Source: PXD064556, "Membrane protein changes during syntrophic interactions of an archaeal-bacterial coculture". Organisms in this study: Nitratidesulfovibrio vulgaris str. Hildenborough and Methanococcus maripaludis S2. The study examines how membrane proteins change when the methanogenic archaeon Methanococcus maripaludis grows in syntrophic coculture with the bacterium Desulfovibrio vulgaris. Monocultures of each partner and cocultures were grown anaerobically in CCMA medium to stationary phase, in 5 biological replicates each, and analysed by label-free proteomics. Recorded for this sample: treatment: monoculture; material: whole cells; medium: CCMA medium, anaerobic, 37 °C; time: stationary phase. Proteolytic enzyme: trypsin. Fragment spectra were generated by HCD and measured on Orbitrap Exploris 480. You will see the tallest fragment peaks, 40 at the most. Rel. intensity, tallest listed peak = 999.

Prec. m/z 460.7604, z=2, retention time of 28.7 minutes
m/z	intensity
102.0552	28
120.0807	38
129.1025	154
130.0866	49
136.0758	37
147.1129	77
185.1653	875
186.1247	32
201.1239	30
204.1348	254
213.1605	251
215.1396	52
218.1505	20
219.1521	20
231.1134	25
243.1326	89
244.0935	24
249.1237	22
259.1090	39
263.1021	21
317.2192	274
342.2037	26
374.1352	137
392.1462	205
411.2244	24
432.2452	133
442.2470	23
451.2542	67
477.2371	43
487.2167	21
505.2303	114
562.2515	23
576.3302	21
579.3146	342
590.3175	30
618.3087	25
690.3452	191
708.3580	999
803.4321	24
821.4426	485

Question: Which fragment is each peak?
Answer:
  147.1129 y1
  204.1348 y2
  317.2192 y3
  432.2452 y4
  579.3146 y5
  708.3580 y6
  821.4426 y7
  411.2244 y7++
  213.1605 b2
  342.2037 b3
  129.1025 y1-H2O
  130.0866 y1-NH3
  186.1247 y2-H2O
  690.3452 y6-H2O
  803.4321 y7-H2O
  185.1653 a2
  215.1396 internal LE-CO
  243.1326 internal LE
  263.1021 internal FD
  374.1352 internal EFD-H2O
  392.1462 internal EFD
  505.2303 internal LEFD
  102.0552 imm E
  120.0807 imm F

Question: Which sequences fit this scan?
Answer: VLEFDIGK
Chance of being right: 99%

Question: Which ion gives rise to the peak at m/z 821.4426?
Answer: The signal at m/z 821.4426 corresponds to y7, namely the last 7 residues (LEFDIGK), charge 1+.